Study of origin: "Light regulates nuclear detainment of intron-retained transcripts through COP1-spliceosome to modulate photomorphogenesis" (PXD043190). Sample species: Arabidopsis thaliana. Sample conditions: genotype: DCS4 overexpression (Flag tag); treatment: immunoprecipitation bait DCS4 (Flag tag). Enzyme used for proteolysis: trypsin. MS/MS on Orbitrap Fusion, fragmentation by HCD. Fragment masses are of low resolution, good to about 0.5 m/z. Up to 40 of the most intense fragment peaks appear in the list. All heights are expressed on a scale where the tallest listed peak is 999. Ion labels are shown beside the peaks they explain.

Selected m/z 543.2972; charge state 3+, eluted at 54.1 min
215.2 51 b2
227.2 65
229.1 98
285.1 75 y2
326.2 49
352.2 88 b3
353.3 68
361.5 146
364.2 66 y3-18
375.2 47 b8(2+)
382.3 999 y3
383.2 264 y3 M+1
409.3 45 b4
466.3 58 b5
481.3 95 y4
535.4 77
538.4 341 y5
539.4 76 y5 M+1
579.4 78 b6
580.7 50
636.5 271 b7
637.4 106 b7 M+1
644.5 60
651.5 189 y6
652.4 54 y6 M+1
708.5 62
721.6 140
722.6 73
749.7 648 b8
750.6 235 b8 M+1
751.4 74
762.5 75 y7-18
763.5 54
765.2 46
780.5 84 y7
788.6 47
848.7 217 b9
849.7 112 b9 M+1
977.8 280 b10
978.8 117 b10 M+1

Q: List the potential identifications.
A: TIHGGIGLVELGVPEH
Confidence in the match: 0.99

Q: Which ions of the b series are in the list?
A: b2, b3, b4, b5, b6, b7, b8, b9 and b10.

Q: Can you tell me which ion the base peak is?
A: What appears at m/z 382.3 is y3, namely the last 3 residues (PEH), charge 1+.